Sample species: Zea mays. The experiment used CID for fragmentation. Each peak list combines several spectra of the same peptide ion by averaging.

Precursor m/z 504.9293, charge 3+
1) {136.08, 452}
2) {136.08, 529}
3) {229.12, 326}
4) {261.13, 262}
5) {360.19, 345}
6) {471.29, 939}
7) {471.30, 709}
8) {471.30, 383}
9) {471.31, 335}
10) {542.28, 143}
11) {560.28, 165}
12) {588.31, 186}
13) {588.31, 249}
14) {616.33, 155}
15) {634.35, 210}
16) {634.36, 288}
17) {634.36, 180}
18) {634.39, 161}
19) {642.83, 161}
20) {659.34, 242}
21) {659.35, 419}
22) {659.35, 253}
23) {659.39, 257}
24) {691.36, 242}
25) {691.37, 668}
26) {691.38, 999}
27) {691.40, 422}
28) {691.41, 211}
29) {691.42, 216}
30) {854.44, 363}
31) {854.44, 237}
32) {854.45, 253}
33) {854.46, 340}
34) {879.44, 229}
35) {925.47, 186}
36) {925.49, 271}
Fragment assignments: [(136.08, "Imm-Y"), (229.12, "b2"), (360.19, "internal-PYV"), (471.29, "y4"), (588.31, "b5"), (634.35, "y5"), (642.83, "y11^2+"), (659.34, "b6"), (691.38, "y6"), (854.44, "y7"), (879.44, "b8"), (925.47, "y8")]
Peptide call: VEPYVAYGYPNLK
Confidence: confident, 99%
Monoisotopic mass: 1511.7660 Da; Share of listed intensity explained: 38%; Backbone bonds with an ion: 6 of 12